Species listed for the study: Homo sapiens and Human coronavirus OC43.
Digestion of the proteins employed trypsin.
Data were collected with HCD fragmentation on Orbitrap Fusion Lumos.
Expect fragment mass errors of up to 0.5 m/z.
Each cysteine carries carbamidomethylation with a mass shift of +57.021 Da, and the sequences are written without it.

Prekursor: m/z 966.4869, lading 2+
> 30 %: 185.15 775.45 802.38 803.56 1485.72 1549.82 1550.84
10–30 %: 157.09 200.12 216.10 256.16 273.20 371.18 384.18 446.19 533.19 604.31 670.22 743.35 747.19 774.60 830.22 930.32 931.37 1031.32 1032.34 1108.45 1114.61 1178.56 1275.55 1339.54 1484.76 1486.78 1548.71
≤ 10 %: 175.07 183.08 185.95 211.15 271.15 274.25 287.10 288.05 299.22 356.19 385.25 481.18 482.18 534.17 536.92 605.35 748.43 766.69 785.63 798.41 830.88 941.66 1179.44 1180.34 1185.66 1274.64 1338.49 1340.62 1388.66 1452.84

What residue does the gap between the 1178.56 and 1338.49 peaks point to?
The spacing comes out at 159.93. That corresponds to cysteine (C) with carbamidomethylation, residue mass 160.03.

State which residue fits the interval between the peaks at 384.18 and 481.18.
The observed gap, 97.00, agrees with the residue mass of proline (P), 97.05.

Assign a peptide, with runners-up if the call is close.
LAAQPLCM(+15.99)TQPTASGTLR (prob. 99%)

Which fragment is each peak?
802.38 → y8
185.15 → b2
1548.71 → y14
256.16 → b3
371.18 → y3-H2O
157.09 → a2 or y1-H2O
1178.56 → y11
384.18 → b4
604.31 → y6
446.19 → y4
533.19 → y5
1179.44 → y11+i
271.15 → y2-NH3
175.07 → y1
481.18 → b5
1338.49 → y12
605.35 → y6+i
356.19 → a4
534.17 → y5+i

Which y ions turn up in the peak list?
y1, y4, y5, y6, y8, y11, y12 and y14.

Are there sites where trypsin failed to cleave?
None.